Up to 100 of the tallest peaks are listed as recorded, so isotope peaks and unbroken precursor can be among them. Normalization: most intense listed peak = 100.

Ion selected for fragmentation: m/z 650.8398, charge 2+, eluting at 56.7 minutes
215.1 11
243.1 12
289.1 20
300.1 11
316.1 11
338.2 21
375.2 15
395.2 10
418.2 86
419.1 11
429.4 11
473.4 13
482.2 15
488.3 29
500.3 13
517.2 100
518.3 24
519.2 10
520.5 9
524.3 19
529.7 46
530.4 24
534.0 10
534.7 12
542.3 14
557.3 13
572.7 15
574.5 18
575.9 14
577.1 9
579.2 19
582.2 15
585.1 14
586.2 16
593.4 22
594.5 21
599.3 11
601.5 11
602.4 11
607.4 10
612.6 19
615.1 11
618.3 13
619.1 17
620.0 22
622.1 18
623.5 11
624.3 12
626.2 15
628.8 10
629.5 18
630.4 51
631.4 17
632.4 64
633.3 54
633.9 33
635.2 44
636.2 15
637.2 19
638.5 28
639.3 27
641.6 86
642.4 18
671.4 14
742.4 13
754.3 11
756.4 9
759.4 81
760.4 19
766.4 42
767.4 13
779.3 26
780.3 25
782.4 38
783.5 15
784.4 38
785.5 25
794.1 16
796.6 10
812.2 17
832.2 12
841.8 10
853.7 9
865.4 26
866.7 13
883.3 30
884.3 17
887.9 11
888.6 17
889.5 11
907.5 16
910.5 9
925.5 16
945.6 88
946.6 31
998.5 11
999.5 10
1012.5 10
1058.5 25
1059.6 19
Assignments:
289.1	y2+ +NR
418.2	y3+ +E
517.2	y4+ +V
630.4	y5+ +I
759.4	y6+ +E
945.6	y8+ +GE
1058.5	y9+ +L
529.7	y9++
243.1	b2+ +EL
542.3	b5+ +LGE
671.4	b6+ +E
784.4	b7+ +I
1012.5	b9+ +VE
500.3	y4-NH3+
338.2	b3-H2O+
395.2	b4-H2O+
766.4	b7-H2O+
865.4	b8-H2O+
215.1	a2+
641.6	precursor-H2O++
419.1	y3+ isotope
518.3	y4+ isotope
631.4	y5+ isotope
760.4	y6+ isotope
767.4	b7-H2O+ isotope
946.6	y8+ isotope
1059.6	y9+ isotope
ID: ELLGEEIVENR (very high)
PTMs: none | Chemical formula: C55H93N15O21 | Matched intensity: 42% | Species: Clostridioides difficile | Observed mass: 1299.665 Da

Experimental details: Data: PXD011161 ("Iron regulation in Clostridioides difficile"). Sample from Clostridioides difficile 050-P50-2011. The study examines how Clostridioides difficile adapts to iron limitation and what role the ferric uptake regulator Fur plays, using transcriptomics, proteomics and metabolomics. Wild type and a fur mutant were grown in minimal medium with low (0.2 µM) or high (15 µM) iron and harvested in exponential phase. Recorded for this sample: material: cells (cytoplasmic proteome); genotype: wild type; treatment: low iron; dose: 0.2 µM iron; time: exponential growth phase; medium: Clostridium difficile minimal medium (CDMM). For digestion, trypsin was used. MS2 spectra: CID, acquired on LTQ Orbitrap Elite. Low-resolution MS/MS; allow 0.5 m/z on fragment masses.